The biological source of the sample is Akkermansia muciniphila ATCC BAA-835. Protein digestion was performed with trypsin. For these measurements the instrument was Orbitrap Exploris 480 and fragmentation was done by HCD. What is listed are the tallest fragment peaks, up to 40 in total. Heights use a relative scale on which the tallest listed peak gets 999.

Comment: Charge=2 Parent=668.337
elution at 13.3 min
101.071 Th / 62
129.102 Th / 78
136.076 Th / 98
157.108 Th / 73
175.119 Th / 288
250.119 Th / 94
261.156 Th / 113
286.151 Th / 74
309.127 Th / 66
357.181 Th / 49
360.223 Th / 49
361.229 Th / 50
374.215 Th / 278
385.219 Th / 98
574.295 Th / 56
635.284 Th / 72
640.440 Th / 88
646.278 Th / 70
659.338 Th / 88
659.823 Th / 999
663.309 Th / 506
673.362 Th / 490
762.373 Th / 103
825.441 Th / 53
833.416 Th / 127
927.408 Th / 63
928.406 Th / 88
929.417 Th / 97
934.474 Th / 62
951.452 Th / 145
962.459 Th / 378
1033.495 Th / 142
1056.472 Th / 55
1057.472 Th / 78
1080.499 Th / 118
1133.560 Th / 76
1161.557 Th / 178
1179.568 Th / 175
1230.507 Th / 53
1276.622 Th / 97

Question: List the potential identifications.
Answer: RVEYDVAEAQR, very strong

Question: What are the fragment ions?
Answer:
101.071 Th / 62 imm(Q)
129.102 Th / 78 ?
136.076 Th / 98 imm(Y)
157.108 Th / 73 y1-H2O
175.119 Th / 288 y1
250.119 Th / 94 ?
261.156 Th / 113 ?
286.151 Th / 74 y2-NH3
309.127 Th / 66 ?
357.181 Th / 49 ?
360.223 Th / 49 ?
361.229 Th / 50 ?
374.215 Th / 278 y3
385.219 Th / 98 b3
574.295 Th / 56 y5
635.284 Th / 72 ?
640.440 Th / 88 ?
646.278 Th / 70 b5-NH3
659.338 Th / 88 precursor-H2O++
659.823 Th / 999 precursor-NH3++
663.309 Th / 506 b5
673.362 Th / 490 y6
762.373 Th / 103 b6
825.441 Th / 53 ?
833.416 Th / 127 b7
927.408 Th / 63 ?
928.406 Th / 88 ?
929.417 Th / 97 ?
934.474 Th / 62 ?
951.452 Th / 145 y8
962.459 Th / 378 b8
1033.495 Th / 142 b9
1056.472 Th / 55 ?
1057.472 Th / 78 ?
1080.499 Th / 118 y9
1133.560 Th / 76 a10
1161.557 Th / 178 b10
1179.568 Th / 175 y10
1230.507 Th / 53 ?
1276.622 Th / 97 ?

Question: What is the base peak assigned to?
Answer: Identity of m/z 659.823: precursor-NH3++ - the whole peptide after loss of ammonia.

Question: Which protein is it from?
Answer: Metallophosphoesterase (Amuc_1856, B2UN59), residues 223 to 233.

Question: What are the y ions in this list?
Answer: y1, y3, y5, y6, y8, y9 and y10.